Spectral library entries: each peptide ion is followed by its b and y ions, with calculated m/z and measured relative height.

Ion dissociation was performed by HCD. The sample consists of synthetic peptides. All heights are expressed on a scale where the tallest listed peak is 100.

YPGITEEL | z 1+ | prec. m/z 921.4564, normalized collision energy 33
* 132.102/4 (y1)
* 261.123/22 (b2)
* 261.145/4 (y2)
* 318.145/100 (b3)
* 390.187/2 (y3)
* 431.229/20 (b4)
* 491.235/4 (y4)
* 532.277/8 (b5)
* 661.319/8 (b6)
* 758.393/27 (y7)
* 790.362/8 (b7)

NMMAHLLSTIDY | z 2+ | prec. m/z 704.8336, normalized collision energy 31
* 182.081/73 (y1)
* 246.091/16 (b2)
* 297.108/100 (y2)
* 349.659/2 (b6^2+)
* 377.131/7 (b3)
* 406.201/3 (b7^2+)
* 410.192/5 (y3)
* 448.168/3 (b4)
* 449.717/2 (b8^2+)
* 500.241/2 (b9^2+)
* 511.240/1 (y4)
* 585.227/25 (b5)
* 698.311/50 (b6)
* 811.395/51 (b7)
* 898.427/18 (b8)
* 961.499/1 (y8)
* 999.475/13 (b9)
* 1032.536/2 (y9)
* 1112.559/10 (b10)
* 1163.577/3 (y10)
* 1227.586/15 (b11)

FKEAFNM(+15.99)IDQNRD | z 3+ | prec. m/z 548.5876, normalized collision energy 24
* 134.045/2 (y1)
* 266.627/2 (y4^2+)
* 276.171/9 (b2)
* 290.146/3 (y2)
* 324.141/5 (y5^2+)
* 369.184/8 (b6^2+)
* 380.683/5 (y6^2+)
* 404.189/11 (y3)
* 405.213/3 (b3)
* 442.702/45 (b7^2+)
* 454.201/8 (y7^2+)
* 476.250/7 (b4)
* 499.244/5 (b8^2+)
* 511.222/8 (y8^2+)
* 532.247/29 (y4)
* 556.758/6 (b9^2+)
* 584.756/4 (y9^2+)
* 620.787/1 (b10^2+)
* 623.319/6 (b5)
* 647.274/100 (y5)
* 684.796/1 (y11^2+)
* 737.362/12 (b6)
* 748.844/4 (y12^2+)
* 760.358/29 (y6)
* 884.397/16 (b7)
* 907.394/2 (y7)
* 997.481/2 (b8)

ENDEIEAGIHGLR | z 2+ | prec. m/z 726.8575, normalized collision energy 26
* 175.119/17 (y1)
* 244.093/4 (b2)
* 345.224/27 (y3)
* 359.120/14 (b3)
* 482.283/36 (y4)
* 483.280/15 (y9^2+)
* 488.162/25 (b4)
* 547.801/9 (y10^2+)
* 595.367/5 (y5)
* 601.246/10 (b5)
* 605.315/14 (y11^2+)
* 652.389/47 (y6)
* 662.336/13 (y12^2+)
* 723.426/68 (y7)
* 852.469/100 (y8)
* 858.348/3 (b8)
* 965.553/35 (y9)
* 1094.595/10 (y10)
* 1108.491/10 (b10)
* 1209.622/13 (y11)

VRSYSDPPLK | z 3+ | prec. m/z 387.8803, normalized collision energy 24
* 147.113/5 (y1)
* 227.655/44 (y4^2+)
* 253.640/2 (b4^2+)
* 256.177/5 (b2)
* 260.197/3 (y2)
* 285.168/3 (y5^2+)
* 297.156/6 (b5^2+)
* 343.209/6 (b3)
* 354.669/11 (b6^2+)
* 357.250/31 (y3)
* 403.196/1 (b7^2+)
* 454.302/100 (y4)
* 506.272/27 (b4)
* 531.783/2 (y9^2+)
* 569.329/7 (y5)
* 593.304/16 (b5)
* 656.361/7 (y6)
* 708.331/45 (b6)

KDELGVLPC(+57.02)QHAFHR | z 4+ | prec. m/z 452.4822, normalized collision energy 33
* 175.119/23 (y1)
* 244.129/8 (b2)
* 265.645/1 (y4^2+)
* 312.178/8 (y2)
* 334.175/5 (y5^2+)
* 351.500/18 (y8^3+)
* 373.172/6 (b3)
* 389.194/5 (y9^3+)
* 459.246/14 (y3)
* 478.219/25 (y7^2+)
* 486.256/4 (b4)
* 526.746/100 (y8^2+)
* 530.283/20 (y4)
* 543.277/21 (b5)
* 583.288/7 (y9^2+)
* 642.346/45 (b6)
* 667.342/19 (y5)
* 755.430/1 (b7)
* 795.401/14 (y6)
* 955.432/6 (y7)

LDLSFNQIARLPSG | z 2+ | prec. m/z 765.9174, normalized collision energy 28
* 163.071/2 (y2)
* 229.118/22 (b2)
* 260.124/100 (y3)
* 342.202/14 (b3)
* 373.208/19 (y4)
* 429.234/11 (b4)
* 529.309/36 (y5)
* 551.804/2 (y10^2+)
* 576.303/5 (b5)
* 579.817/31 (b10^2+)
* 595.320/2 (y11^2+)
* 600.346/56 (y6)
* 636.359/5 (b11^2+)
* 651.862/5 (y12^2+)
* 684.885/3 (b12^2+)
* 690.346/4 (b6)
* 713.430/35 (y7)
* 728.401/2 (b13^2+)
* 818.404/9 (b7)
* 841.489/22 (y8)
* 931.488/6 (b8)
* 955.532/43 (y9)
* 1002.525/3 (b9)
* 1102.600/28 (y10)
* 1158.627/25 (b10)
* 1189.632/29 (y11)
* 1271.711/57 (b11)
* 1302.716/4 (y12)
* 1417.743/2 (y13)

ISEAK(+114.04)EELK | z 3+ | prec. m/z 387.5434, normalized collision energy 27
* 147.113/42 (y1)
* 201.123/24 (b2)
* 260.197/51 (y2)
* 330.166/3 (b3)
* 380.714/4 (y5^2+)
* 389.239/16 (y3)
* 401.203/3 (b4)
* 416.232/30 (y6^2+)
* 480.753/4 (y7^2+)
* 518.282/57 (y4)
* 524.269/42 (y8^2+)
* 760.420/37 (y5)
* 831.457/100 (y6)
* 901.426/6 (b7)
* 960.500/4 (y7)

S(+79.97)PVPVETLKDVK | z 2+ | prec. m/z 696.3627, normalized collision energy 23
* 147.113/5 (y1)
* 246.181/25 (y2)
* 265.058/4 (b2)
* 361.208/3 (y3)
* 364.127/65 (b3)
* 489.303/2 (y4)
* 514.803/26 (y9^2+)
* 560.248/2 (b5)
* 564.337/22 (y10^2+)
* 612.864/48 (y11^2+)
* 703.435/3 (y6)
* 832.477/4 (y7)
* 931.546/2 (y8)
* 1028.599/100 (y9)
* 1031.517/1 (b9)
* 1146.544/18 (b10)
* 1245.613/5 (b11)